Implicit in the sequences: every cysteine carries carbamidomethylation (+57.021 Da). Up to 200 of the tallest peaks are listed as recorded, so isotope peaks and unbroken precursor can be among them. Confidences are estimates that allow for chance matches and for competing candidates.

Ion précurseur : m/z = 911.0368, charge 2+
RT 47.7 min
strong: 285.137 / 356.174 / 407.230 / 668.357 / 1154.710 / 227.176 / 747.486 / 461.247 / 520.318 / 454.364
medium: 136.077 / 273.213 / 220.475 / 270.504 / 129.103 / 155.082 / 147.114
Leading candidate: FHALAQPGLPGLVLPYK - high
Molecular formula: C89H137N21O20
Precursor mass error: +13.3 ppm
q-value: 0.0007
Precursor neutral mass: 1820.059 Da
Residues the ladder does not order: F1-H2, L4-Q6, P7-V13, P15-Y16
Annotated peaks: 285.137: b(2) | 356.174: b(3) | 407.230: y(3) | 668.357: b(6) | 520.318: y(4) | 136.077: imm(Y) | 129.103: y(1)-H2O | 155.082: internal-PG | 147.114: y(1)

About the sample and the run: The proteins had been digested by trypsin. Run on Q Exactive.